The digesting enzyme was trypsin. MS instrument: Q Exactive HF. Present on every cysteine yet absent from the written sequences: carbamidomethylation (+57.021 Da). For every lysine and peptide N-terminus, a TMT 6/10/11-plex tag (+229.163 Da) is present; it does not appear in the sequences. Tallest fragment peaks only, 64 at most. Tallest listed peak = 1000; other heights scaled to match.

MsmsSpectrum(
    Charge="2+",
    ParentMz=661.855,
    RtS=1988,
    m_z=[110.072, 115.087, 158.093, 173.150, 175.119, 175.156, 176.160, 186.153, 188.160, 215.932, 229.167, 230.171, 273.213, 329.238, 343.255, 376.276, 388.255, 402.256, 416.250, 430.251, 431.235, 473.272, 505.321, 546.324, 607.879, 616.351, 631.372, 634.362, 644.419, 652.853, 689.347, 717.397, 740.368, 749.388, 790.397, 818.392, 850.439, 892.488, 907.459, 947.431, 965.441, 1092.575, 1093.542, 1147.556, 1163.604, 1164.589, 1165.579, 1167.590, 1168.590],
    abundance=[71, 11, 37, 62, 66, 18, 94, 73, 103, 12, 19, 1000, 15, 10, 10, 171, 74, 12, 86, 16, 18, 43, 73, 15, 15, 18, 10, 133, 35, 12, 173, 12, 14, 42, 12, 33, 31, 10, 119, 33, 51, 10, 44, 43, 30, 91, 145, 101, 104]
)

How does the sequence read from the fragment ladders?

Precursor m/z 661.855, charge 2+, neutral mass 1321.695 Da.

y-ion series, C-terminus onward, starting at 19.018 (water plus a proton):
y1 376.276: +357.258 = K(+229.16)
y2 505.321: +129.045 = E
y3 634.362: +129.041 = E
y4 749.388: +115.026 = D
y5 850.439: +101.051 = T
y6 907.459: +57.020 = G
Intact peptide (MH+) less the final y ion: 415.24 = W with the terminal +229.16

For the b series, read from the N-terminus and start from a proton (1.007):
b1 416.250: +415.243 = W with the terminal +229.16
b2 473.272: +57.022 = G
b4 689.347: +216.075 = a gap that could be D + T, or E + S
b5 818.392: +129.045 = E
b6 947.431: +129.039 = E
From the last b ion up to MH+ less water: 357.26 = K(+229.16)

The matching sequence is WGTDEEK, which has a calculated mass of 1321.692 Da.

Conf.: 0.99
Fragment assignments:
376.276  y1
505.321  y2
634.362  y3
749.388  y4
850.439  y5
907.459  y6
416.250  b1
473.272  b2
689.347  b4
818.392  b5
947.431  b6
616.351  y3-H2O
388.255  a1
546.324  a3
790.397  a5
652.853  prec-H2O++
230.171  tag ion